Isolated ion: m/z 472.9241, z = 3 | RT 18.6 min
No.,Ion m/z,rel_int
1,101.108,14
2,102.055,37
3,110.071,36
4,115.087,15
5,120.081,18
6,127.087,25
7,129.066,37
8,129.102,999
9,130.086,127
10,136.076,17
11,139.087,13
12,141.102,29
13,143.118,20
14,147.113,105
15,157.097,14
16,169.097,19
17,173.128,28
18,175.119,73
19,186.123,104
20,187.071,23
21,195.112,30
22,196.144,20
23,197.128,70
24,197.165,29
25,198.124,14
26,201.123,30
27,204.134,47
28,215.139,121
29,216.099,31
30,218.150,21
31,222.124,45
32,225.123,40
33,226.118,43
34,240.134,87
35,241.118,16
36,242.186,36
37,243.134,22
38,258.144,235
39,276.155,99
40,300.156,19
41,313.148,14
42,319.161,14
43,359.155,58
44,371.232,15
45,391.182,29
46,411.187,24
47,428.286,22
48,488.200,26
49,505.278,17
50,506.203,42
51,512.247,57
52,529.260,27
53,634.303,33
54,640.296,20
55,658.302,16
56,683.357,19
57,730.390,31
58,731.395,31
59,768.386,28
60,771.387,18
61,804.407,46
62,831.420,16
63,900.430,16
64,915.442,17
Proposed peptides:
#1 LKEIEGIKDDEK: 99%
Mods: none
Precursor mass error: -0.2 ppm
Bond coverage: 8 of 11
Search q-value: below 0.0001
Protein match: LysM domain protein (BG04_5496, A0A0B6A9K9)
Residues: 61-72
Measured neutral mass: 1415.750 Da
Residues the ladder does not order: L1-K2, I4-E5, G6-I7
Annotated peaks:
y1: 147.113
y2: 276.155
y3: 391.182
y4: 506.203
y5: 634.303
y7: 804.407
b2: 242.186
b3: 371.232
y1-H2O: 129.102
y1-NH3: 130.086
y2-H2O: 258.144
y4-H2O: 488.200
y8-H2O: 915.442
b9-NH3++: 505.278
internal-IEG: 300.156
internal-KDD: 359.155
Imm-K: 101.108
Imm-E: 102.055

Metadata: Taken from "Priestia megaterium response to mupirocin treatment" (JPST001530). organism=Priestia megaterium NBRC 15308 = ATCC 14581. Cleaved with trypsin. Spectra from Q Exactive.